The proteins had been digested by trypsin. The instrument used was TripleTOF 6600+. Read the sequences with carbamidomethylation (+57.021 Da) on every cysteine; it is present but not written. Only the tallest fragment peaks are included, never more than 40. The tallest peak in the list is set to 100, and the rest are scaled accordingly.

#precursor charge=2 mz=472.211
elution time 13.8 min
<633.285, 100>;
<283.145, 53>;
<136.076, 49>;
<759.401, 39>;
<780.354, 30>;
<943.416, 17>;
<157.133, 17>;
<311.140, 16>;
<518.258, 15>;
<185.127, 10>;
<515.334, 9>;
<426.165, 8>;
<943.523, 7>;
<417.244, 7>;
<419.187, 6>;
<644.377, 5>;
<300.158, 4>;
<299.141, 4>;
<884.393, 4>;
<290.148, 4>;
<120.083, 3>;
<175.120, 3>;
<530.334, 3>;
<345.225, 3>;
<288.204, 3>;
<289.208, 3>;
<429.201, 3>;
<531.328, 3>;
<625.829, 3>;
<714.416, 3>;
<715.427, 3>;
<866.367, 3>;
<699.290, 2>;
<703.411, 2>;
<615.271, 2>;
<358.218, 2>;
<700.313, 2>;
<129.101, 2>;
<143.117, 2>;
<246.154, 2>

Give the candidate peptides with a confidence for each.
YFDVEDR
Reliability: 99%

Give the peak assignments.
imm. F 120.083
imm. Y 136.076
y1 175.120
a2 283.145
y2 290.148
b2 311.140
y3 419.187
b3 426.165
y4 518.258
y5-H2O 615.271
y5 633.285
y6 780.354
precursor 943.416

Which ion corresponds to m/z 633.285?
What appears at m/z 633.285 is y5, namely the last 5 residues (DVEDR), charge 1+.

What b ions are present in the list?
b2 and b3.

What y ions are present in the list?
y1, y2, y3, y4, y5 and y6.

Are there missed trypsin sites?
It has none.